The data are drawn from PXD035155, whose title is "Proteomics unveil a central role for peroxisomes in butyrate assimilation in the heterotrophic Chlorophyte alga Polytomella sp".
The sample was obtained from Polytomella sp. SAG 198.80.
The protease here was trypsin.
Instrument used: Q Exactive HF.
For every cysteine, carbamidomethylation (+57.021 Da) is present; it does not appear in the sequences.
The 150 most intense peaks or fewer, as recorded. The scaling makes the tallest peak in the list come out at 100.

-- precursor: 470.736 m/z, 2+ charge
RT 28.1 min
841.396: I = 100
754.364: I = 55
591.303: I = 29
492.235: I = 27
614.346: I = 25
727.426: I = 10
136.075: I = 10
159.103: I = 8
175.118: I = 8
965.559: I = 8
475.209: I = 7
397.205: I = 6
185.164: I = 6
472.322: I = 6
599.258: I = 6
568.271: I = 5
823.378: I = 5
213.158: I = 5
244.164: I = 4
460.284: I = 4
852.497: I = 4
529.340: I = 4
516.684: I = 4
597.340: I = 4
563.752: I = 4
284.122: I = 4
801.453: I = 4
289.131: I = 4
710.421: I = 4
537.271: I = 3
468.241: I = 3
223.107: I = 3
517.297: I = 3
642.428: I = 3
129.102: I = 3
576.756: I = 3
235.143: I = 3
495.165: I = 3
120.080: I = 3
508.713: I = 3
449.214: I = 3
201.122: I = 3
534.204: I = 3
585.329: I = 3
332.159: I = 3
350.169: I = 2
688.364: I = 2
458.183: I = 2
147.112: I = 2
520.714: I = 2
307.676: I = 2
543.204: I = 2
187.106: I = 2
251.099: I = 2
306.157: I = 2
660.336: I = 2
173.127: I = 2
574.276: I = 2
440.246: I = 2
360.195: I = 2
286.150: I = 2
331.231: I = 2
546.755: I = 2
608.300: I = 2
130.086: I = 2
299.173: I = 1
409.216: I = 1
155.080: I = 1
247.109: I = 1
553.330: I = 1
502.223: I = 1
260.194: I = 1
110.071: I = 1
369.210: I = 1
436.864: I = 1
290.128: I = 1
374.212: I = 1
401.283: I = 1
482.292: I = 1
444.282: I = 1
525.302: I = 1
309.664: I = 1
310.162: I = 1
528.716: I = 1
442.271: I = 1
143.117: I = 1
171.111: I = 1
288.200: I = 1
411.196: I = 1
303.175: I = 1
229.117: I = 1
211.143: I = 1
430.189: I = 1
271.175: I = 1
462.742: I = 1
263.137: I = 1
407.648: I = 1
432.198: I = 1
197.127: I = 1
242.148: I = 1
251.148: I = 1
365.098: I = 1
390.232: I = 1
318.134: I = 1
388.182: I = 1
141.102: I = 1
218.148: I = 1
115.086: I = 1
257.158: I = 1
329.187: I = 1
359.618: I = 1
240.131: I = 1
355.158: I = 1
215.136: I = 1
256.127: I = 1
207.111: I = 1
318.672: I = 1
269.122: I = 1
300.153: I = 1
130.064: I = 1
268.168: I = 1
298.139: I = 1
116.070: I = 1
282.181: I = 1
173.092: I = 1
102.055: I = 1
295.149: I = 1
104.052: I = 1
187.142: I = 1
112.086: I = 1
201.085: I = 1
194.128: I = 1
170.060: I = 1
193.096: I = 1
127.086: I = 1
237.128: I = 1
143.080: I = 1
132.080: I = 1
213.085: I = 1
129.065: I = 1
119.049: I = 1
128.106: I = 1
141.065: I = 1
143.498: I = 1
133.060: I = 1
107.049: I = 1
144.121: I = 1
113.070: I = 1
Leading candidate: VSYVWMR
How sure: secure
Lower-ranked matches: -
Modified residues: none
Calculated monoisotopic mass: 939.4637 Da
Explained intensity: 53%
Protein match: Amine oxidase domain-containing protein (PPAR00522_LOCUS11308, A0A7S0UXR5)
Protein positions: 89-95
Order not fixed by the main ion series: none
Identified fragments: y6 = 841.396, y5 = 754.364, y4 = 591.303, y3 = 492.235, Y immonium = 136.075, y1 = 175.118, y3-NH3 = 475.209, y6-H2O = 823.378, y2-NH3 = 289.131, int SY-CO = 223.107, int YV-CO = 235.143, int YVW = 449.214, b3-H2O = 332.159, b3 = 350.169, b2 = 187.106, int SY = 251.099, y2 = 306.157, y4-NH3 = 574.276, int VW = 286.150, int YV = 263.137, M immonium = 104.052, R-NH3 immonium = 112.086